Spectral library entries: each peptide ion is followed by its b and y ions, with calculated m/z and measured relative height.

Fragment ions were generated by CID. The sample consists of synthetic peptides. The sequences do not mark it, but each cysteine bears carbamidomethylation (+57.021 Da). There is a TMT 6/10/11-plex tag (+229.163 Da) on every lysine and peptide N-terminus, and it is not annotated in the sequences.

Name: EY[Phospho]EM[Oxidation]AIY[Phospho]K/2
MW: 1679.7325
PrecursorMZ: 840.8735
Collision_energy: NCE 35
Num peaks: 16
359.213 25 b1
376.276 64 y1
402.217 4 y4²⁺
540.256 4 y6²⁺
602.242 30 b2
619.305 100 y2
731.285 74 b3
732.389 61 y3
803.427 57 y4
878.320 27 b4
949.358 28 b5
950.462 37 y5
1062.442 76 b6
1079.505 8 y6
1305.471 26 b7
1322.534 13 y7

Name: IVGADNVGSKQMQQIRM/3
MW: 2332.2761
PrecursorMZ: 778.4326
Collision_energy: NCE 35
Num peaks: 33
306.159 2 y2
343.254 14 b1
419.243 2 y3
442.323 12 b2
499.344 7 b3
547.302 3 y4
570.381 5 b4
646.362 8 y8²⁺
675.361 7 y5
685.408 51 b5
689.878 8 y9²⁺
700.419 12 b10²⁺
718.389 24 y10²⁺
764.448 14 b11²⁺
767.923 5 y11²⁺
799.451 10 b6
806.401 5 y6
824.945 100 y12²⁺
829.969 12 b12²⁺
882.458 5 y13²⁺
893.998 10 b13²⁺
898.520 7 b7
917.977 5 y14²⁺
934.460 7 y7
946.488 34 y15²⁺
955.541 3 b8
958.027 10 b14²⁺
996.022 64 y16²⁺
1014.569 14 b15²⁺
1042.573 3 b9
1291.718 2 y8
1399.831 3 b10
1435.771 3 y10

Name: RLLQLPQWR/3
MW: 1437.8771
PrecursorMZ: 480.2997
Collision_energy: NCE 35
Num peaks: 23
175.119 18 y1
250.181 7 b2²⁺
293.658 29 y4²⁺
306.723 14 b3²⁺
350.200 7 y5²⁺
361.198 11 y2
370.753 39 b4²⁺
386.271 36 b1
414.230 18 y6²⁺
427.295 54 b5²⁺
470.772 36 y7²⁺
475.821 21 b6²⁺
489.257 29 y3
499.355 11 b2
539.850 100 b7²⁺
586.310 96 y4
612.439 11 b3
632.890 43 b8²⁺
699.394 11 y5
740.498 7 b4
827.452 4 y6
853.582 7 b5
1078.693 7 b7

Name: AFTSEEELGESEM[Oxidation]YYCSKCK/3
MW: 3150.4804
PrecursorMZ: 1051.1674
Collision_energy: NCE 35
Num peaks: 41
301.207 2 b1
376.276 16 y1
448.276 11 b2
490.802 7 y4²⁺
536.306 16 y2
549.323 8 b3
570.817 9 y5²⁺
636.355 6 b4
652.349 19 y6²⁺
733.880 25 y7²⁺
765.398 22 b5
807.398 15 y8²⁺
871.919 12 y9²⁺
893.564 19 y3
894.441 35 b6
915.435 44 y10²⁺
979.957 6 y11²⁺
980.596 34 y4
1008.467 36 y12²⁺
1023.483 100 b7
1065.010 20 y13²⁺
1129.531 8 y14²⁺
1136.567 35 b8
1140.627 28 y5
1193.589 13 b9
1258.573 12 y16²⁺
1302.089 11 y17²⁺
1303.690 30 y6
1308.598 10 b18²⁺
1322.631 31 b10
1352.613 13 y18²⁺
1388.613 27 b19²⁺
1409.663 8 b11
1426.147 36 y19²⁺
1466.754 73 y7
1538.706 17 b12
1613.789 4 y8
1685.741 5 b13
1742.832 4 y9
1829.864 3 y10
1848.805 3 b14

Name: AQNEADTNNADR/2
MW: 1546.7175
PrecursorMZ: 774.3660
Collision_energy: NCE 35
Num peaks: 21
301.207 5 b1
361.183 3 y3
429.266 7 b2
475.226 5 y4
543.309 11 b3
589.269 3 y5
624.266 10 y11²⁺
672.351 25 b4
690.317 77 y6
743.389 89 b5
805.344 5 y7
858.415 100 b6
876.381 21 y8
959.463 7 b7
1005.423 10 y9
1073.506 3 b8
1119.466 7 y10
1187.549 10 b9
1247.525 7 y11
1258.586 8 b10
1373.613 33 b11

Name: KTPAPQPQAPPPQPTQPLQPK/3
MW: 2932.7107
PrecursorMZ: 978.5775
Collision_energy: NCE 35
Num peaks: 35
376.276 2 y1
473.328 7 y2
541.342 4 b6²⁺
569.345 1 y8²⁺
587.428 1 b1
589.869 2 b7²⁺
653.898 8 b8²⁺
681.901 6 y10²⁺
688.476 3 b2
689.416 26 b9²⁺
730.427 10 y11²⁺
737.943 5 b10²⁺
778.954 100 y12²⁺
786.469 2 b11²⁺
811.524 7 y5
814.472 8 y13²⁺
856.566 5 b4
878.501 2 y14²⁺
899.025 8 b13²⁺
927.028 7 y15²⁺
939.582 3 y6
953.618 1 b5
998.075 1 b15²⁺
1039.583 2 y17²⁺
1040.630 2 y7
1062.104 4 b16²⁺
1081.677 8 b6
1137.683 6 y8
1231.202 5 b19²⁺
1306.788 3 b8
1362.794 3 y10
1377.825 33 b9
1459.847 4 y11
1556.900 7 y12
1668.984 2 b12

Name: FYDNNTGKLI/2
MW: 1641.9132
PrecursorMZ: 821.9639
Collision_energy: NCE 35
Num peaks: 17
377.239 14 b1
540.302 11 b2
602.444 3 y3
633.848 3 y9²⁺
655.329 100 b3
659.465 12 y4
699.875 69 b8²⁺
756.417 70 b9²⁺
760.513 9 y5
769.372 8 b4
874.556 7 y6
883.415 7 b5
984.462 6 b6
988.599 76 y7
1041.484 5 b7
1103.626 14 y8
1266.689 19 y9

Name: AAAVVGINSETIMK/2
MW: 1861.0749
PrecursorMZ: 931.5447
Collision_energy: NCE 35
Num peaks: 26
301.207 16 b1
372.244 35 b2
376.276 22 y1
443.282 71 b3
507.316 29 y2
542.350 86 b4
620.400 12 y3
641.418 61 b5
698.440 48 b6
721.448 24 y4
745.926 1 y12²⁺
811.524 32 b7
850.491 10 y5
937.523 18 y6
1012.599 6 b9
1051.566 53 y7
1141.641 13 b10
1164.650 19 y8
1221.671 100 y9
1242.689 9 b11
1320.740 65 y10
1355.773 9 b12
1419.808 20 y11
1486.814 11 b13
1490.845 14 y12
1561.882 11 y13